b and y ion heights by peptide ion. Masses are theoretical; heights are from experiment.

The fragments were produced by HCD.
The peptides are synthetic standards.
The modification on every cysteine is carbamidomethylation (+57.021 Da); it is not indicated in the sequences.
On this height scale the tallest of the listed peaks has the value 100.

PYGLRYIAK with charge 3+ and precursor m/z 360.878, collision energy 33
147.113 [100] y1 | 218.150 [41] y2 | 261.123 [9] b2
294.169 [22] b5^2 | 318.145 [5] b3 | 331.234 [4] y3
375.700 [13] b6^2 | 382.245 [2] y6^2 | 410.756 [22] y7^2
431.229 [2] b4 | 432.242 [2] b7^2 | 492.287 [29] y8^2
494.297 [5] y4 | 587.330 [11] b5 | 650.398 [7] y5
750.393 [10] b6 | 763.482 [6] y6 | 820.504 [35] y7
863.477 [2] b7

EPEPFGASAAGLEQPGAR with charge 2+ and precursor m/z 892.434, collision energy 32
175.119 [9] y1 | 227.103 [33] b2 | 303.178 [3] y3
356.145 [8] b3 | 400.230 [77] y4 | 453.198 [2] b4
528.289 [33] y5 | 600.266 [2] b5 | 657.331 [27] y6
666.339 [1] y14^2 | 714.865 [77] y15^2 | 728.325 [5] b7
770.416 [12] y7 | 827.437 [78] y8 | 827.913 [4] y17^2
898.474 [70] y9 | 969.511 [49] y10 | 1056.543 [100] y11
1127.580 [35] y12 | 1184.602 [89] y13 | 1331.670 [14] y14
1428.723 [31] y15 | 1557.766 [2] y16

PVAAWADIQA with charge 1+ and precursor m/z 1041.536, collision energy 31
197.128 [21] b2 | 218.114 [7] y2 | 268.166 [70] b3
331.198 [3] y3 | 339.203 [100] b4 | 525.282 [48] b5
596.319 [34] b6 | 703.341 [6] y6 | 711.346 [95] b7
824.430 [17] b8 | 952.489 [3] b9

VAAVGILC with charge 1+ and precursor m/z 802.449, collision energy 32
171.113 [87] b2 | 179.048 [54] y1 | 242.150 [68] b3
292.133 [100] y2 | 341.218 [55] b4 | 398.240 [77] b5
405.217 [11] y3 | 462.238 [17] y4 | 511.324 [59] b6
561.307 [14] y5 | 624.408 [6] b7

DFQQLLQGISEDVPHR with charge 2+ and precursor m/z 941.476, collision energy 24
175.119 [11] y1 | 263.103 [5] b2 | 391.161 [16] b3
409.231 [100] y3 | 508.299 [26] y4 | 519.220 [32] b4
623.326 [11] y5 | 632.304 [63] b5 | 745.388 [37] b6
746.399 [21] y13^2 | 752.369 [11] y6 | 810.429 [11] y14^2
839.401 [63] y7 | 873.446 [11] b7 | 930.468 [21] b8
952.485 [11] y8 | 1009.506 [74] y9 | 1043.552 [21] b9
1137.565 [53] y10 | 1250.649 [42] y11 | 1363.733 [21] y12
1473.722 [16] b13 | 1491.791 [5] y13